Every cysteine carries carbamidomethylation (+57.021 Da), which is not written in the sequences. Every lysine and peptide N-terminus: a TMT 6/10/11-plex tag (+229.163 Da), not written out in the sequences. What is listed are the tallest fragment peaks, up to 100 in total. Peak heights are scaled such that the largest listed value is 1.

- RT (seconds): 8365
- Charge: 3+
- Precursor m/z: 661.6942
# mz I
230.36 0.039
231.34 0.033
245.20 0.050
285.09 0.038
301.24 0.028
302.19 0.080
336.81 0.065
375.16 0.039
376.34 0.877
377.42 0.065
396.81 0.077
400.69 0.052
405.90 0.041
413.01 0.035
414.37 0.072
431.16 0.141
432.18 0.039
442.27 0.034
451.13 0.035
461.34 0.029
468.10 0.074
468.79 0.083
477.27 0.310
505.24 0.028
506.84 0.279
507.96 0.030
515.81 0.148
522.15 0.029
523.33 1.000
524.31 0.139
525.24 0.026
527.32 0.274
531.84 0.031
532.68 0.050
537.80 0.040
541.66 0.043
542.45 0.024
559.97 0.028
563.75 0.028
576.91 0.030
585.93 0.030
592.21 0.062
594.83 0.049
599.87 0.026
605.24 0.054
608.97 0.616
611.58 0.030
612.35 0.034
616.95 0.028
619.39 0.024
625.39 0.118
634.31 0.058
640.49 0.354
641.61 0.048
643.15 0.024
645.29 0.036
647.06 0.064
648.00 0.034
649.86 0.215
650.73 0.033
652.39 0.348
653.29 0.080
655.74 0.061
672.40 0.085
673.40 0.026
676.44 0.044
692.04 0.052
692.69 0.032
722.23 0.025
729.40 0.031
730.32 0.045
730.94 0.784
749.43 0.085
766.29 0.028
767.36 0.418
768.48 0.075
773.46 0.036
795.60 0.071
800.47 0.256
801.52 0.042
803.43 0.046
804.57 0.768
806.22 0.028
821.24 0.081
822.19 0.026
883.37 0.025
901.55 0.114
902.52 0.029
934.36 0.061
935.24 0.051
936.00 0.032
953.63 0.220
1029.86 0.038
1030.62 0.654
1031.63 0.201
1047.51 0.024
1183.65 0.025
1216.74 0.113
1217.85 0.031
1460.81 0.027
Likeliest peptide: AIIICTEWDEFK
Assignment confidence: 0.99
PTMs: only the fixed ones | Precursor error: +1.0 ppm | Matched intensity: 73% | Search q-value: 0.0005 | Protein: UDP-glucose 6-dehydrogenase (PAPYR_48, A0ABQ8UUQ9) | Protein positions: 806-817 | Species: Paratrimastix pyriformis | Measured neutral mass: 1982.061 Da | Cleavage: one end was not made by the enzyme
Interpreted peaks:
301.24: b1
376.34: y1
377.42: y1 isotope
414.37: b2
477.27: y5++
506.84: b7-H2O++
515.81: b7++
523.33: y2
524.31: y2 isotope
527.32: b3
608.97: b8++
640.49: b4
641.61: b4 isotope
652.39: y3
653.29: y3 isotope
672.40: y8++
730.94: b10++
749.43: y4-H2O
767.36: y4
768.48: y4 isotope
800.47: b5
801.52: b5 isotope
804.57: b11++
901.55: b6
902.52: b6 isotope
953.63: y5
1030.62: b7
1031.63: b7 isotope
1183.65: y7
1216.74: b8
1217.85: b8 isotope
1460.81: b10

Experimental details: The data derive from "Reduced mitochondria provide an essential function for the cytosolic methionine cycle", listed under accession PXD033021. The biological material was derived from Paratrimastix pyriformis. Recorded for this sample: material: cells; tmt channels: differential centrifugation subcellular fractions (LOPIT). Digestion: trypsin. Measured on Orbitrap Fusion (CID). MS2 resolution: low (0.5 m/z tolerance).